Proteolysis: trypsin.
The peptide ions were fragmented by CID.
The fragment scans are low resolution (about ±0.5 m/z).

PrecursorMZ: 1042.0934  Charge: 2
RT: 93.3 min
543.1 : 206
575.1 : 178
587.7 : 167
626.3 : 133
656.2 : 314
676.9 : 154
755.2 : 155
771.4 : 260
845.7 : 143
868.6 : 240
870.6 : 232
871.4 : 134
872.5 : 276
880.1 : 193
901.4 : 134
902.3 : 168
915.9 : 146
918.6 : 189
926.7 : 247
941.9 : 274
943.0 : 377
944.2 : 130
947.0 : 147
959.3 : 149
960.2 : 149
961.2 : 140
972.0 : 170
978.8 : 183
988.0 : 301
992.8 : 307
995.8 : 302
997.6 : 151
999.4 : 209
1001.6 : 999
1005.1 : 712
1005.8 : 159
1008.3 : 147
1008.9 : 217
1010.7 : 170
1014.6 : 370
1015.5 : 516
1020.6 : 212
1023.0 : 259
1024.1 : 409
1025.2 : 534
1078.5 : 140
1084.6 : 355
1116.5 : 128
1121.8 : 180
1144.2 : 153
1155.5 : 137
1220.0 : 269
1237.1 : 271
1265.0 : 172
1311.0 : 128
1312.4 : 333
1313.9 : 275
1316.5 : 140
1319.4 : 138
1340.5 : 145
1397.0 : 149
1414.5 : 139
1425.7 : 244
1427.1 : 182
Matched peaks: y5 (543.1) | y6 +L (656.2) | y8 +VD (870.6) | y10 +TL (1084.6) | y13 +IDI (1425.7) | b9 (999.4) | y7 or b7 (771.4) | y16 2+ or b8-H2O (868.6) | y12 or b12 (1312.4) | y8 isotope (871.4)
Peptide candidates: {"IFSPNVIDITLVDLPGITR": 0.90}
Chemical formula: C96H159N23O28
Theoretical neutral mass: 2082.1725 Da
Mass error: -0.1 ppm
Intensity explained: 17%
Backbone bonds with an ion: 5 of 18
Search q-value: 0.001
Precursor neutral mass: 2082.172 Da